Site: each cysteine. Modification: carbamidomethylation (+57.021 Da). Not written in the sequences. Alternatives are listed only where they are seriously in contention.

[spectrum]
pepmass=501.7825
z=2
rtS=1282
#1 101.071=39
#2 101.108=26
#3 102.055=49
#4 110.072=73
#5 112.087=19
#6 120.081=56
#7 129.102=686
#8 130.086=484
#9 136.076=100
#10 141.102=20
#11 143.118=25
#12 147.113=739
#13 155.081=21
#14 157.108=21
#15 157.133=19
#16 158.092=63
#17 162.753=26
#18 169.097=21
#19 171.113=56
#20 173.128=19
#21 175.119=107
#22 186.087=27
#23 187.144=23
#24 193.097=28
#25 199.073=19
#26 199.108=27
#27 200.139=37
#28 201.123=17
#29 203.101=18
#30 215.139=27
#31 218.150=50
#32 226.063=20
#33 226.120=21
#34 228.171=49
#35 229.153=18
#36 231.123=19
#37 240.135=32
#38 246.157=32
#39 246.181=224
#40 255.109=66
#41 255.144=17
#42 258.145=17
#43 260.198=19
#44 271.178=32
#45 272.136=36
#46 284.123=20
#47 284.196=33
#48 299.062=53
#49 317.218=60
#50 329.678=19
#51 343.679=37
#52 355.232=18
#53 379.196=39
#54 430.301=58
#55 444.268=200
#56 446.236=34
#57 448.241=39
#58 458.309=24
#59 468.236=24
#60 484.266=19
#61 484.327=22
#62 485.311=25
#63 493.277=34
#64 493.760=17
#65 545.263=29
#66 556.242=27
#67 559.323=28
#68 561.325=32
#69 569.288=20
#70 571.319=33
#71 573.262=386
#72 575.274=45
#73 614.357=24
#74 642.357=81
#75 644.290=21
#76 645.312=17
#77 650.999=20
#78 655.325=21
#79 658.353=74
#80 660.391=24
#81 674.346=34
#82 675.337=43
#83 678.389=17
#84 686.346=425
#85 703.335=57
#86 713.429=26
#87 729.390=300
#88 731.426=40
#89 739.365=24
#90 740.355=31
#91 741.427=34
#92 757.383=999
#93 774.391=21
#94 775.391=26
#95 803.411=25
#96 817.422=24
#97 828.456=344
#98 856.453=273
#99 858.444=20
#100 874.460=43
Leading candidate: DRATELAVK
Match confidence: 0.99
Monoisotopic mass: 1001.5506 Da; Error: -0.1 ppm; Matched intensity: 73%; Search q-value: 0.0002; Species: Homo sapiens; Measured neutral mass: 1001.550 Da; Order taken from the database: T4-E5
Marked peaks: 101.108 -> imm. K, 102.055 -> imm. E, 112.087 -> imm. R-NH3, 129.102 -> y1-H2O, 130.086 -> y1-NH3, 143.118 -> int AV-CO, 147.113 -> y1, 171.113 -> int AV, 228.171 -> y2-H2O, 229.153 -> y2-NH3, 246.181 -> y2, 255.109 -> b2-NH3, 272.136 -> b2, 284.196 -> int LAV, 317.218 -> y3, 343.679 -> b6 2+, 379.196 -> b7 2+, 430.301 -> y4, 444.268 -> y8 2+, 545.263 -> a5, 556.242 -> b5-NH3, 573.262 -> b5, 658.353 -> a6, 660.391 -> y6, 686.346 -> b6, 729.390 -> a7, 731.426 -> y7, 739.365 -> b7-H2O, 740.355 -> b7-NH3, 757.383 -> b7, 828.456 -> a8, 856.453 -> b8

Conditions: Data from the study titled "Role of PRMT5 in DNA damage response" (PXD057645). The biological material was derived from Homo sapiens. Sample details: treatment: untreated. Protein cleavage by trypsin. Instrument used: Orbitrap Exploris 240. Fragmentation used: HCD.